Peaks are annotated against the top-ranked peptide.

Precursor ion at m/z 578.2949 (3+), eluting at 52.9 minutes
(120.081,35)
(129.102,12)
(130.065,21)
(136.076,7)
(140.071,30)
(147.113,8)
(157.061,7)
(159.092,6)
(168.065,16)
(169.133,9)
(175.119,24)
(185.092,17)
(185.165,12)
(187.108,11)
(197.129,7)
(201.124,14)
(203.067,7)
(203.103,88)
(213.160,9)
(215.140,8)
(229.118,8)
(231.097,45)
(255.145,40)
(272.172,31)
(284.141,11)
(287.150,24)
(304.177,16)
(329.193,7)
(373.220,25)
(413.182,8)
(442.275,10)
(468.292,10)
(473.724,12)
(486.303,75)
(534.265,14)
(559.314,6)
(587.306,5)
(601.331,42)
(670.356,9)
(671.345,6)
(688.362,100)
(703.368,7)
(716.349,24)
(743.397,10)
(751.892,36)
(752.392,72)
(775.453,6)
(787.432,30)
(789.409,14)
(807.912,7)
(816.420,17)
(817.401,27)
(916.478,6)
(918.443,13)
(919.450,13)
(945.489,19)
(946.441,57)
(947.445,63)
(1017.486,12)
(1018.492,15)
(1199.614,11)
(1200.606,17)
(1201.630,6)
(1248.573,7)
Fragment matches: imm. F at 120.081; imm. W at 159.092; y1 at 175.119; int. VS at 187.108; int. LT-H2O at 197.129; int. EV-CO at 201.124; int. SD at 203.067; a2 at 203.103; int. LT at 215.140; int. EV at 229.118; b2 at 231.097; y2-NH3 at 255.145; y2 at 272.172; int. PW at 284.141; int. FR at 304.177; y3 at 373.220; int. PWE at 413.182; y4-H2O at 468.292; b7 2+ at 473.724; y4 at 486.303; b4 at 534.265; int. FRPW at 587.306; y5 at 601.331; y6-H2O at 670.356; y6 at 688.362; y12 2+ at 751.892; y7 at 787.432; a6 at 789.409; y13 2+ at 816.420; b6 at 817.401; y8 at 916.478; a7 at 918.443; a7 isotope at 919.450; b7 at 946.441; b7 isotope at 947.445; y10 at 1199.614
Shortlist: {"TEFRPWEVSDLTPR": 0.99}
Formula: C78H117N21O24
Calculated monoisotopic mass: 1731.8580 Da
Error: +2.8 ppm
Matched intensity: 70%
Bond coverage: 11 of 13
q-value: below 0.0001
Protein match: Cytochrome b-c1 complex subunit 2, mitochondrial (LOC103510564, A0A3Q0J125)
Residues: 138-151

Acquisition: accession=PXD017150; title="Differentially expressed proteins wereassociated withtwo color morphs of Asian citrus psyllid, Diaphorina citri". The sample was obtained from Diaphorina citri. Peptides were produced with trypsin as the protease. Acquired on Q Exactive.